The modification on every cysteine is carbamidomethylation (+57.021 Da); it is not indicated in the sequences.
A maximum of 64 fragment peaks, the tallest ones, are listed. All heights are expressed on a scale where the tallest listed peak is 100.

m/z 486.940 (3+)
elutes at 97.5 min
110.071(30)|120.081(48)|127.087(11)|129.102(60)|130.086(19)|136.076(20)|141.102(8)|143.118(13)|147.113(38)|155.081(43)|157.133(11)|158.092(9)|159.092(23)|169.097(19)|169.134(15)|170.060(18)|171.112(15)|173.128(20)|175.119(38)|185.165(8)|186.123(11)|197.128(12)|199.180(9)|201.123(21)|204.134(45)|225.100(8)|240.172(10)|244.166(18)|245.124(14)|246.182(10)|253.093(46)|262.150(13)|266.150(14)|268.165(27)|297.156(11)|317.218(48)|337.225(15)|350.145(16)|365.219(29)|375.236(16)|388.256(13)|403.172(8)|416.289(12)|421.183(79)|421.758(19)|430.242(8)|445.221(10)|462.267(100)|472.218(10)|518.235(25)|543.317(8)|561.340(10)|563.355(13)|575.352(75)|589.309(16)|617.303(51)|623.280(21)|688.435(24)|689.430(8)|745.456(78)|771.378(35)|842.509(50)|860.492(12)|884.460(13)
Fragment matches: y1+ = 175.12, y2+ = 262.15, y3+ = 375.24, y4+ = 462.27, y5+ = 575.35, y6+ = 688.44, y7+ = 745.46, y8+ = 842.51, y8++ = 421.76, b2+ = 253.09, b3+ = 350.15, b4+ = 421.18, b5+ = 518.24, b6+ = 617.30, b8+ = 771.38, b9+ = 884.46, y1-NH3+ = 158.09, y2-NH3+ = 245.12, b4-H2O+ = 403.17, a2+ = 225.10, a6+ = 589.31, int(PG-CO) = 127.09, int(PA-CO) = 141.10, int(GL-CO) = 143.12, int(PG) = 155.08, int(PA) = 169.10, int(PV-CO) = 169.13, int(GL) = 171.11, int(LS-CO) = 173.13, int(PV) = 197.13, int(LS) = 201.12, int(PAP) = 266.15, int(APV) = 268.17, int(PAPV) = 365.22, immonium H = 110.07
Likeliest peptide: DHPAPVPGLLSLSR
Certainty: 0.99
Other possibilities: none found
Formula: C65H107N19O19; Calculated mass: 1457.7991 Da; Bond coverage: 12 of 13; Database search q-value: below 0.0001; Measured neutral mass: 1457.798 Da; Order taken from the database: D1-H2

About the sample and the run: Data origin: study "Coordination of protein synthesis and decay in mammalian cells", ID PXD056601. Taxonomy: Mus musculus. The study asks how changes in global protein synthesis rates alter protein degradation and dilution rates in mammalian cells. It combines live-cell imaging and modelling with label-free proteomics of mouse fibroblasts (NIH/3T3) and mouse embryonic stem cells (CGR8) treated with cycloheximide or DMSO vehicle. Protein cleavage by trypsin. Spectra from Orbitrap Exploris 480, fragmentation method HCD.